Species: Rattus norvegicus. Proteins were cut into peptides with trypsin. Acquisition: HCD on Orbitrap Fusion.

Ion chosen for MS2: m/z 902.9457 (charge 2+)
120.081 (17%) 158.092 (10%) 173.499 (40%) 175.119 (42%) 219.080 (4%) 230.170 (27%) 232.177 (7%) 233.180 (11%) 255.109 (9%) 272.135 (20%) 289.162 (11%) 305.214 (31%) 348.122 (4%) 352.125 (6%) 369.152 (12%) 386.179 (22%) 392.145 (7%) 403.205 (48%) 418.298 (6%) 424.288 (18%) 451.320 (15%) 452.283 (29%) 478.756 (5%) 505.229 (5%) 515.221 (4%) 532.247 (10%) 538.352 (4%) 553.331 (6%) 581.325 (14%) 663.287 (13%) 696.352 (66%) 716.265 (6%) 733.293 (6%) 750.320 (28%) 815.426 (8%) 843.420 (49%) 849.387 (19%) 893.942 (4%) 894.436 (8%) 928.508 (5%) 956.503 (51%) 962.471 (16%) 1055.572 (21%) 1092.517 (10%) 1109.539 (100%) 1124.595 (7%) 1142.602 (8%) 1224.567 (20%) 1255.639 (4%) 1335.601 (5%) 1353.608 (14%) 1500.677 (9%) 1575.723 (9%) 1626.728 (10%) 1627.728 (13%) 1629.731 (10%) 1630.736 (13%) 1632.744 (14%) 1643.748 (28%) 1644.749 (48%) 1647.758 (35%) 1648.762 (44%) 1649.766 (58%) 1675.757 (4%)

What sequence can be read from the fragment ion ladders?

Taking the precursor at m/z 902.9457 with its charge of 2+, we get a neutral mass of 1803.877 Da.

y ions read from the C-terminal end; the starting point is water plus a proton (19.018):
y1 175.119: +156.101 = R
y2 289.162: +114.043 = N
y3 403.205: +114.043 = N
y4 532.247: +129.042 = E
y5 663.287: +131.040 = M
y6 750.320: +87.033 = S
y7 849.387: +99.067 = V
y8 962.471: +113.084 = L/I
y9 1109.539: +147.068 = F
y10 1224.567: +115.028 = D
y11 1353.608: +129.041 = E
Mass difference, last y ion to MH+: 451.28 = F with the terminal +304.21

The b-ion series, read from the N-terminus, with a start of 1.007 (one proton):
b1 452.283: +451.276 = F with the terminal +304.21
b2 581.325: +129.042 = E
b3 696.352: +115.027 = D
b4 843.420: +147.068 = F
b5 956.503: +113.083 = L/I
b6 1055.572: +99.069 = V
b7 1142.602: +87.030 = S

The match is the peptide (+304.21)-FEDFLVSMENNR. Its calculated mass is 1803.879 Da. These steps cannot tell L from I.

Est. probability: 99%
Fragment ions: y1+ = 175.119, y2+ = 289.162, y3+ = 403.205, y4+ = 532.247, y5+ = 663.287, y6+ = 750.320, y7+ = 849.387, y8+ = 962.471, y9+ = 1109.539, y10+ = 1224.567, y11+ = 1353.608, b1+ = 452.283, b2+ = 581.325, b3+ = 696.352, b4+ = 843.420, b5+ = 956.503, b6+ = 1055.572, b7+ = 1142.602, y1-NH3+ = 158.092, y2-NH3+ = 272.135, y3-NH3+ = 386.179, y4-NH3+ = 515.221, y6-NH3+ = 733.293, y9-NH3+ = 1092.517, y11-H2O+ = 1335.601, b7-H2O+ = 1124.595, b8-H2O+ = 1255.639, a1+ = 424.288, a2+ = 553.331, a4+ = 815.426, a5+ = 928.508, prec-H2O++ = 893.942, prec-NH3++ = 894.436, int. SM = 219.080, int. SME = 348.122, int. EDF = 392.145, int. EDFL = 505.229, immonium F = 120.081, whole tag = 305.214